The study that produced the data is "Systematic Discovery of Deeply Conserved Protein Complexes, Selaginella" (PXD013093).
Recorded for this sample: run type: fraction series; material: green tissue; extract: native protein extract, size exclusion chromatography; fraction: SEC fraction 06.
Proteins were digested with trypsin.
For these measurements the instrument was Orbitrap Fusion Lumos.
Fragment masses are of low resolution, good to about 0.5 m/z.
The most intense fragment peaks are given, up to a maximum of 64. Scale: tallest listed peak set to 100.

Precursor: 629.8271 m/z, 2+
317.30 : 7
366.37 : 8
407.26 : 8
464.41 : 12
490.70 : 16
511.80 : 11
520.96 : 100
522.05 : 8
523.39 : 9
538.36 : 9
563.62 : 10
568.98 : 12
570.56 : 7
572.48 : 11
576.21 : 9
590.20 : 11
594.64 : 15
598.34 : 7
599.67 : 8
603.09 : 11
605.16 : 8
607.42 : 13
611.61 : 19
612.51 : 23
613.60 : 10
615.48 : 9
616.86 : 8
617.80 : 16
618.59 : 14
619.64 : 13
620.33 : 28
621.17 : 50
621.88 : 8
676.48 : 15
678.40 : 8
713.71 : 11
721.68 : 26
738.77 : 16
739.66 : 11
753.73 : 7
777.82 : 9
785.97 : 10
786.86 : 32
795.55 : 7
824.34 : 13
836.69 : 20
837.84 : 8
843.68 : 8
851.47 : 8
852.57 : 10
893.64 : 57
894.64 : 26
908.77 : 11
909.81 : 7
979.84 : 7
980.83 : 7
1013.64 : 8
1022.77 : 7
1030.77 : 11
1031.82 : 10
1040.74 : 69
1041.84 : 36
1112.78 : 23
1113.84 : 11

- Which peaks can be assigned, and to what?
  - y3+ +AVK, 317.30
- y4+ +F, 464.41
- y5+ +V, 563.62
- y7+ +GT, 721.68
- y8+ +D, 836.69
- y9+ +G, 893.64
- y10+ +F, 1040.74
- y10++, 520.96
- y11++ +F, 594.64
- b3+ +AFF, 366.37
- b5+ +GD, 538.36
- b8+ +GTV, 795.55
- b10+ +FA, 1013.64
- b11+ +V, 1112.78
- y10-H2O+, 1022.77
- b7-H2O+, 678.40
- precursor-H2O++, 621.17
- y8+ M+1, 837.84
- y9+ M+1, 894.64
- y10+ M+1, 1041.84
- b11+ M+1, 1113.84

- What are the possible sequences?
  - AFFGDGTVFAVK, probability 98%

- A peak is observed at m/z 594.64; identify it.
  The ion observed at m/z 594.64 is y11++. It represents the last 11 residues (FFGDGTVFAVK), charge 2+.

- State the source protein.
  Protein kinase domain-containing protein (SELMODRAFT_145918, D8RCG4), residues 176 to 187.